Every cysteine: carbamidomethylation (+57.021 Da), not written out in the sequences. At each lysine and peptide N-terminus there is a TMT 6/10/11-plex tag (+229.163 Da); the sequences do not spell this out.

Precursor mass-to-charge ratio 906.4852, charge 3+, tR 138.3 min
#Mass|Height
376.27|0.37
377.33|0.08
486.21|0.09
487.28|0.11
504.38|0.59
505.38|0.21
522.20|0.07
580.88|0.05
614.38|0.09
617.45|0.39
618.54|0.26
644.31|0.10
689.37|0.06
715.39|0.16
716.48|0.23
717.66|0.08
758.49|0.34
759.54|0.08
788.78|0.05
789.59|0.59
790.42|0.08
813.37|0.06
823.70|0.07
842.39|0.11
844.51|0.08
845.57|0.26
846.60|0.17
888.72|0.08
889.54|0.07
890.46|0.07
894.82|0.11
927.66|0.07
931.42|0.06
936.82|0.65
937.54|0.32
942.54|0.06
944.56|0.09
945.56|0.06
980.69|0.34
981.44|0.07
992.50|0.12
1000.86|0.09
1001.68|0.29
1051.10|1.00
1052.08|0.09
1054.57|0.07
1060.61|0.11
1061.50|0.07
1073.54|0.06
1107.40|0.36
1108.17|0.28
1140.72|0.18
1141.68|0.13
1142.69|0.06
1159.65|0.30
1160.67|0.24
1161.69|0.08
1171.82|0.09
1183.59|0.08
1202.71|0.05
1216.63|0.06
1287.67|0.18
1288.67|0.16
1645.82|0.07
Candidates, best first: {"EAALTSEEVGADLEQ[Deamidated]VEVLQK": "probable"}
Mods: deamidation on Q15 | Elemental formula: C112[13C]8H199N25[15N]2O43 | Precursor error: -3.2 ppm | Explained intensity: 65% | Backbone bonds with an ion: 15 of 20 | Measured neutral mass: 2716.434 Da | Residues whose order the peaks leave open: E1-L4, S6-E7, D12-L13
What each peak is: 376.27 [y1]; 377.33 [y1 M+1]; 487.28 [y2-NH3]; 504.38 [y2]; 505.38 [y2 M+1]; 614.38 [b4]; 617.45 [y3]; 644.31 [b11++]; 715.39 [b5]; 716.48 [y4]; 717.66 [y4 M+1]; 758.49 [b13++]; 845.57 [y5]; 846.60 [y5 M+1]; 927.66 [y6-NH3]; 931.42 [b7]; 936.82 [b16++]; 944.56 [y6]; 945.56 [y6 M+1]; 992.50 [b17-H2O++]; 1001.68 [b17++]; 1051.10 [b18++]; 1060.61 [b8]; 1061.50 [b8 M+1]; 1073.54 [y7]; 1107.40 [b19++]; 1159.65 [b9]; 1160.67 [b9 M+1]; 1171.82 [b20++ or y20-NH3++]; 1202.71 [y8]; 1216.63 [b10]; 1287.67 [b11]; 1288.67 [b11 M+1]

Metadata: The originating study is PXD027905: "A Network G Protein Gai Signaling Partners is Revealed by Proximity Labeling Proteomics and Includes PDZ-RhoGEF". Taxonomy: Homo sapiens. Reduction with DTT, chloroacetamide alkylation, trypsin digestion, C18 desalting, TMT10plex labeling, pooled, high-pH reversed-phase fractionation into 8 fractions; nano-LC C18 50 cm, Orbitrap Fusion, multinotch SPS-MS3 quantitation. Cleavage enzyme: trypsin. Which instrument and fragmentation? Orbitrap Fusion and CID. MS2 resolution: low (0.5 m/z tolerance).